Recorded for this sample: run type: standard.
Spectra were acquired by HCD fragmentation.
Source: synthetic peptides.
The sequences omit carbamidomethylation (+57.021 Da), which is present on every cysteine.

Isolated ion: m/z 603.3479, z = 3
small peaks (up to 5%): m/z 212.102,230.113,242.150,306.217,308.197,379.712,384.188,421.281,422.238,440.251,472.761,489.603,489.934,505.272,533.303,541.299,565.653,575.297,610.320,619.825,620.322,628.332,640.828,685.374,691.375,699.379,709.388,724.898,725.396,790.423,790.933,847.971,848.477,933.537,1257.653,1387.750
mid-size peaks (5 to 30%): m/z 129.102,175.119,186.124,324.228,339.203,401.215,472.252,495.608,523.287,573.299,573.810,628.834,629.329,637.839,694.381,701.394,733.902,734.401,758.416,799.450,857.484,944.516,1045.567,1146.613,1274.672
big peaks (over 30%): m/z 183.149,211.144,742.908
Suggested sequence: LPLPLQTTSVGKTAPER
Estimated probability: 99%
Mods: none | Monoisotopic mass: 1807.0203 Da | Precursor mass error: +0.8 ppm | Order taken from the database: P15-E16
Explained peaks:
175.119: y1+
183.149: a2+
186.124: int. GK
211.144: b2+
212.102: int. QT-H2O
230.113: int. QT
242.150: int. LQ
306.217: b3-H2O+
308.197: int. PLP
324.228: b3+
339.203: int. PLQ
379.712: y7++
384.188: y3-NH3+
401.215: y3+
421.281: b4+
440.251: int. PLQT
472.252: y4+
472.761: y9++
495.608: y14+++
523.287: y10++
533.303: y15+++
541.299: int. PLQTT
565.653: y16+++
573.299: y5+
573.810: y11++
628.332: int. PLQTTS
628.834: y12-H2O++
629.329: y12-NH3++
637.839: y12++
685.374: y13-H2O++
694.381: y13++
701.394: y6+
733.902: y14-H2O++
734.401: y14-NH3++
742.908: y14++
758.416: y7+
790.933: y15-NH3++
799.450: y15++
847.971: y16++
848.477: y16++ isotope
857.484: y8+
933.537: b9-H2O+
944.516: y9+
1045.567: y10+
1146.613: y11+
1257.653: y12-NH3+
1274.672: y12+
1387.750: y13+